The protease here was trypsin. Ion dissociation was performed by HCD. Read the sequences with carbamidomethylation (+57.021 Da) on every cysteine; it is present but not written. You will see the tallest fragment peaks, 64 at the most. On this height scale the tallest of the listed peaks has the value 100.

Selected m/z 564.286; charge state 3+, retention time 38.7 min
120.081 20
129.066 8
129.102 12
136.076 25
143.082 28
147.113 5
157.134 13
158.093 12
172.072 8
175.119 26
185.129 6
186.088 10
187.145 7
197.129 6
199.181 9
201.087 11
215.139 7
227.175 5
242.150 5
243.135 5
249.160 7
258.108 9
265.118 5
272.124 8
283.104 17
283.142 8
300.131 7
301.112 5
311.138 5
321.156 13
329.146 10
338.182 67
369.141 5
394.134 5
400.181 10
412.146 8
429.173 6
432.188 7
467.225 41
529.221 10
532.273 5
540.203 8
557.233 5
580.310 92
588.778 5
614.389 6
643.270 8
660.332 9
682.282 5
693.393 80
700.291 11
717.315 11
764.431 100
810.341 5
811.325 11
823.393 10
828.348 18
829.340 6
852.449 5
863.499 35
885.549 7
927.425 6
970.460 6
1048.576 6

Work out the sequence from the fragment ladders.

From precursor m/z 564.286 and charge 3+, the neutral mass comes to 1689.836 Da.

From a start of water plus a proton (19.018), the y ions read from the C-terminal end:
y1 175.119: +156.101 = R
y2 338.182: +163.063 = Y
y3 467.225: +129.043 = E
y4 580.310: +113.085 = L/I
y5 693.393: +113.083 = L/I
y6 764.431: +71.038 = A
y7 863.499: +99.068 = V
y9 1048.576: +185.077 = perhaps A + N, or G + Q (order unknown)
Final y -> MH+: 642.27 = residues not identified by this step

Starting from a proton (1.007), the b series reads from the N-terminus:
b2 143.082: +142.075 = a gap consistent with A + A
b3 272.124: +129.042 = E
b4 329.146: +57.022 = G
b5 400.181: +71.035 = A
b6 529.221: +129.040 = E
b7 643.270: +114.049 = N
b8 700.291: +57.021 = G
b9 828.348: +128.057 = Q
b10 927.425: +99.077 = V

Putting the steps together: [142.075 Da]EGAENGQVALLEYR. This is not a full sequence. Any L could be I.

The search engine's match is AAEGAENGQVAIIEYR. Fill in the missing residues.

- AA: calculated 142.074, observed 142.075
The peptide's calculated mass is 1689.832 Da.

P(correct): 99%
Annotated peaks: 129.066 = internal GA; 136.076 = Imm-Y; 143.082 = b2; 157.134 = internal AI-28; 158.093 = y1-17; 172.072 = internal NG; 175.119 = y1; 185.129 = internal AI; 186.088 = internal GQ; 199.181 = internal II-28; 201.087 = internal AE; 215.139 = internal IE-28; 227.175 = internal II; 243.135 = internal IE; 258.108 = internal AEG; 272.124 = b3; 300.131 = internal NGQ; 311.138 = b4-18; 321.156 = y2-17; 329.146 = b4; 338.182 = y2; 400.181 = b5; 429.173 = internal ENGQ; 467.225 = y3; 529.221 = b6; 580.310 = y4; 643.270 = b7; 682.282 = b8-18; 693.393 = y5; 700.291 = b8; 764.431 = y6; 810.341 = b9-18; 811.325 = b9-17; 828.348 = b9; 863.499 = y7; 927.425 = b10; 1048.576 = y9